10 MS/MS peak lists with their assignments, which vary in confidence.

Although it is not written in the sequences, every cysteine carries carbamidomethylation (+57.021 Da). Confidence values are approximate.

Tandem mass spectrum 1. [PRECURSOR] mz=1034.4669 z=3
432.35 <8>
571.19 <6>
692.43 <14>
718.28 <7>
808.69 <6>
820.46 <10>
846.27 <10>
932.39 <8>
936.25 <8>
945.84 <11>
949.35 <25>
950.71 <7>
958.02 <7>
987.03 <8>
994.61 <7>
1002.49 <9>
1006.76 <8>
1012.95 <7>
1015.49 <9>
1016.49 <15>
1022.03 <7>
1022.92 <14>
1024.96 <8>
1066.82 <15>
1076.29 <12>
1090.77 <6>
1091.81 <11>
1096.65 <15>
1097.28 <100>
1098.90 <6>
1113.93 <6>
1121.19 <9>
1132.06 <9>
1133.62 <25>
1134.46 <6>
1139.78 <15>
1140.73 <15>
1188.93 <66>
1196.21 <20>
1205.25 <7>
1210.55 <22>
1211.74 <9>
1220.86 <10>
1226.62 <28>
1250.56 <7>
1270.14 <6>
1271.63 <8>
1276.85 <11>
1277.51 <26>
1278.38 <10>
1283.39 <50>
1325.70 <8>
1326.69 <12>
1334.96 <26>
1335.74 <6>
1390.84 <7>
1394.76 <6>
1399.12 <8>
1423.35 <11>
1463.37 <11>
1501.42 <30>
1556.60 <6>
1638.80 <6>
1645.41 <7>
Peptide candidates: none found
Measured neutral mass: 3100.379 Da

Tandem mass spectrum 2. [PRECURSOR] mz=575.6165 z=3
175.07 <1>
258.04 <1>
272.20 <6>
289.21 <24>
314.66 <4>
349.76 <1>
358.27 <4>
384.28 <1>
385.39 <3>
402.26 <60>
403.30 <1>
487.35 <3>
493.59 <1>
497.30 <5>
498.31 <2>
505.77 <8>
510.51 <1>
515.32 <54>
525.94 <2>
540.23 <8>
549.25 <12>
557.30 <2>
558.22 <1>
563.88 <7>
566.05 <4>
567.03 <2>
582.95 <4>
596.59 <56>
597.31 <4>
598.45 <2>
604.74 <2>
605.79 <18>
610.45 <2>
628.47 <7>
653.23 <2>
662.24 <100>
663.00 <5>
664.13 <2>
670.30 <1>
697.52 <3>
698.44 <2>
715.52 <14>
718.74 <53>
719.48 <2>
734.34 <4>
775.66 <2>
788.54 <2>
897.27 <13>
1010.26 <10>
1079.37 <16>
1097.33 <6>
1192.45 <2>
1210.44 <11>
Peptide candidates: {"LSLSNP(ox)P(ox)ISSS(ph)QRAR": "35%", "LSLSNP(ox)P(ox)IS(ph)SSQRAR": "35%", "LSLSNP(ox)P(ox)ISS(ph)SQRAR": "25%"}
Same sequence; the site is what is uncertain.
Measured neutral mass: 1723.828 Da
Peak identities for the leading candidate:
  662.24 b12++
  402.26 y3
  515.32 b5
  605.79 y10++
  1079.37 y9-H2O
  549.25 y9++ or b11-H3PO4++
  1210.44 y10
  505.77 b10-H2O++
  540.23 y9-H2O++
  628.47 b6
  497.30 b5-H2O
  487.35 a5
  653.23 b12-H2O++
  403.30 y3 isotope

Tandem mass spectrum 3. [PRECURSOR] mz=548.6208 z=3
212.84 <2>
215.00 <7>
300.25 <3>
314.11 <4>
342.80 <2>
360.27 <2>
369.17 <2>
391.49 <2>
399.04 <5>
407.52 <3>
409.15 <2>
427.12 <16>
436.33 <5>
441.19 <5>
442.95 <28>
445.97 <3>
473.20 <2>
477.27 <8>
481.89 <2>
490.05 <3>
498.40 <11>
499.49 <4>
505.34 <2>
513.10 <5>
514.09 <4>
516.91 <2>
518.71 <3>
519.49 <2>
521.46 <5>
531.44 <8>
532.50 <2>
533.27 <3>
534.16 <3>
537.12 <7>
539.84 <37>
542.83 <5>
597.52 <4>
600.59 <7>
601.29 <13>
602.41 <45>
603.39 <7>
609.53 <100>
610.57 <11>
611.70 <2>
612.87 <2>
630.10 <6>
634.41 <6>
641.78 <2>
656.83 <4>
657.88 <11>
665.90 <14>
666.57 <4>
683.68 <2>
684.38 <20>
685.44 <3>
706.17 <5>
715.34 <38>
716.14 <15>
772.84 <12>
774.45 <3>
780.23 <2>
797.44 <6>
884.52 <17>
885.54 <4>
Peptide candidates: {"VDVKIKPAEVDDRC": "85%"}
Measured neutral mass: 1642.841 Da
Peak identities:
  715.34 y12++
  539.84 b10++
  665.90 y11++
  772.84 y13++
  477.27 y12+++
  531.44 b10-H2O++
  215.00 b2
  314.11 b3

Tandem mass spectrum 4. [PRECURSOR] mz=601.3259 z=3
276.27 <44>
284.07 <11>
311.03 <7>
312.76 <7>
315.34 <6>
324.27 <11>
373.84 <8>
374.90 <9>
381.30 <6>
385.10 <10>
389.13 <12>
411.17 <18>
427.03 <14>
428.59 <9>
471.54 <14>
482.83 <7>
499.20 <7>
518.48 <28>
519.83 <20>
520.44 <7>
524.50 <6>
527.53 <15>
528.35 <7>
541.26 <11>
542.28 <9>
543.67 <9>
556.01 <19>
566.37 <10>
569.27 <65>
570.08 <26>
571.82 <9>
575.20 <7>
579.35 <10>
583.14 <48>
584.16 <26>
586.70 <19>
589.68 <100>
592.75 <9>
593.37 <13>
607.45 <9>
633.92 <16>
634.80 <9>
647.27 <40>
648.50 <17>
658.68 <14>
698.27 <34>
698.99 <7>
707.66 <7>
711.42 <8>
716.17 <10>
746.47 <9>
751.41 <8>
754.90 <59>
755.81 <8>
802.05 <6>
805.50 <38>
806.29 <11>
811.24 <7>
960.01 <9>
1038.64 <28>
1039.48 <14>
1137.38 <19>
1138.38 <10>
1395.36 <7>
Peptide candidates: {"T(ph)EPK(ox)P(ox)PVPVRSLLTR": "75%", "T(ph)EP(ox)K(ox)PPVPVRSLLTR": "10%", "EATADDLIKVVEELTR": "5%"}
Measured neutral mass: 1800.956 Da
Peak identities for the leading candidate:
  589.68 y5
  754.90 b13-H2O++
  276.27 y2
  647.27 b5-H2O
  805.50 b14-H2O++
  698.27 y12++
  471.54 y8++
  658.68 b12-H3PO4++
  389.13 y3
  284.07 b5-H3PO4++
  541.26 y14+++
  607.45 b10++
  543.67 b14+++
  746.47 y13++
  707.66 b12++
  311.03 b2
  520.44 b9-H2O++
  811.24 y14++
  802.05 y14-H2O++

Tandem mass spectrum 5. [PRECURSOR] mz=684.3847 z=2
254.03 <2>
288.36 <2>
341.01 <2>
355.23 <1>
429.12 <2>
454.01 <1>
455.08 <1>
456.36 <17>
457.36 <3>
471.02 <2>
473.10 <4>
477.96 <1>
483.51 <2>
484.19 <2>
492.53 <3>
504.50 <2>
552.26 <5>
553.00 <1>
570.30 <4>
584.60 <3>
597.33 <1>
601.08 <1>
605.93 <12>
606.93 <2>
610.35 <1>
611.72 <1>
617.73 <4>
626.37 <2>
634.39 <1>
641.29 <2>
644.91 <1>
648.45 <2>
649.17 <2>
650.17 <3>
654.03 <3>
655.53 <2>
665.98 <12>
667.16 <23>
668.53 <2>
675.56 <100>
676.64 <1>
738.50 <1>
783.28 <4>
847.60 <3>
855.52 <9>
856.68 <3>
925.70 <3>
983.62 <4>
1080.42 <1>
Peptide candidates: {"AKAEAVPAALP(ox)ASR": "55%", "AKAEAVP(ox)AALPASR": "5%"}
Same sequence; the site is what is uncertain.
Measured neutral mass: 1366.755 Da
Peak identities for the leading candidate:
  675.56 prec-H2O++
  667.16 b7
  552.26 b6-H2O
  570.30 b6

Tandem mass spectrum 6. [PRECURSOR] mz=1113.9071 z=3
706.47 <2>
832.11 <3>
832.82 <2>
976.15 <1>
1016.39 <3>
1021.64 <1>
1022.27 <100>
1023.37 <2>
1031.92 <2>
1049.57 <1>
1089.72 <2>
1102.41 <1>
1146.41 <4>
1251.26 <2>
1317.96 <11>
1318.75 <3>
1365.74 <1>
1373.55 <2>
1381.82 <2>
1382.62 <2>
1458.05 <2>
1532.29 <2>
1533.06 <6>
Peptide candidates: not identified
Measured neutral mass: 3338.699 Da

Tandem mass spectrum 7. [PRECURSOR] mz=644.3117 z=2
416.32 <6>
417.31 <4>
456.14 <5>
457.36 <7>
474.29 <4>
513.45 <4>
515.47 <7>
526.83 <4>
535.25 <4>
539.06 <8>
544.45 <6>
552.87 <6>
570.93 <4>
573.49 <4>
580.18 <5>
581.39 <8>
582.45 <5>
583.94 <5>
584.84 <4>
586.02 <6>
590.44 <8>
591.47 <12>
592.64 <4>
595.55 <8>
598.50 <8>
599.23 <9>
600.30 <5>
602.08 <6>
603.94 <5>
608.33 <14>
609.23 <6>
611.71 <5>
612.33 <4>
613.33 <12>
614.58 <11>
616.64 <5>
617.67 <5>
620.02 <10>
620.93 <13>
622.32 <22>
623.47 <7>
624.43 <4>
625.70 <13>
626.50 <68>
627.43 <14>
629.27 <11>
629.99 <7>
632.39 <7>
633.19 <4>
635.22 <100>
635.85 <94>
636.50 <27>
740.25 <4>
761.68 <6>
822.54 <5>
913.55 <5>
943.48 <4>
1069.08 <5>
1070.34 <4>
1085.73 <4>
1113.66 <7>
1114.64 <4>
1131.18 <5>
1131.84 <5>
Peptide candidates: no reliable match
Measured neutral mass: 1286.609 Da

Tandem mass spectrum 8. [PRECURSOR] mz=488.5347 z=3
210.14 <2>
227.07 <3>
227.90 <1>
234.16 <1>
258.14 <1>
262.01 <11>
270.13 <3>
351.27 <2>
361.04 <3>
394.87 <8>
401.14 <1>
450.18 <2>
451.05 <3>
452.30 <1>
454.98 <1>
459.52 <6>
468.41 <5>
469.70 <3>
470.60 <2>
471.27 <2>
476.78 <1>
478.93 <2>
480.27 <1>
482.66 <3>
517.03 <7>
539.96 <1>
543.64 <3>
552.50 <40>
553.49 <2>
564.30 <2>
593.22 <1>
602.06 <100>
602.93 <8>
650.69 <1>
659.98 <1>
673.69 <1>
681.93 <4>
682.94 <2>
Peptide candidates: no confident match
Measured neutral mass: 1462.582 Da

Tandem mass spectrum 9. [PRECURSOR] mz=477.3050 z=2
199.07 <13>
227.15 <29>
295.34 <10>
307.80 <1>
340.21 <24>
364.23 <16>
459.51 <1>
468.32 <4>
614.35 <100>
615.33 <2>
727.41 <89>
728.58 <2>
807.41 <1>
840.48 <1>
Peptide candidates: {"LLIKEPPK(ox)": "75%", "LLIPRWR": "15%"}
The evidence is split between these peptides.
Measured neutral mass: 952.595 Da
Peak identities for the leading candidate:
  614.35 y5
  727.41 y6
  227.15 b2
  340.21 b3
  364.23 y6++
  199.07 a2
  728.58 y6 isotope
  615.33 y5 isotope
  840.48 y7

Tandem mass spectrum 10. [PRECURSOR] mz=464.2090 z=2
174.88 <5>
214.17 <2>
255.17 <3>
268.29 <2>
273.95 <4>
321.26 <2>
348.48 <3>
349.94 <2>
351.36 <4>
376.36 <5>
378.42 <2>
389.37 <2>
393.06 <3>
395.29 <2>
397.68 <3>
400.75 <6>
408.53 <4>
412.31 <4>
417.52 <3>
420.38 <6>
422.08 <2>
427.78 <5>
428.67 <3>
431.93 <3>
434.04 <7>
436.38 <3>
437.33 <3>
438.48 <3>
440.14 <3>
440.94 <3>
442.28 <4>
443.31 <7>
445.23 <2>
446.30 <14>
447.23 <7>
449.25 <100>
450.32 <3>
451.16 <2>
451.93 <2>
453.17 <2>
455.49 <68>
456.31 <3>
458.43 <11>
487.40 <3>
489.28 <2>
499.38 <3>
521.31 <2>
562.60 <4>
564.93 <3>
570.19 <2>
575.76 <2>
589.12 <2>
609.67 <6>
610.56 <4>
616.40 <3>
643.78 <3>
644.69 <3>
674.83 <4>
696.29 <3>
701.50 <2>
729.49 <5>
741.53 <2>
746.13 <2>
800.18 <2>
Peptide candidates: {"T(ph)ALGAVCR": "90%"}
Measured neutral mass: 926.403 Da
Peak identities:
  455.49 prec-H2O++
  434.04 y3
  174.88 y1

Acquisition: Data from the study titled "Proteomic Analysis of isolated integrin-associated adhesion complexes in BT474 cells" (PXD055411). The material is from Homo sapiens. For these measurements the instrument was LTQ FT. Fragment masses are of low resolution, good to about 0.5 m/z.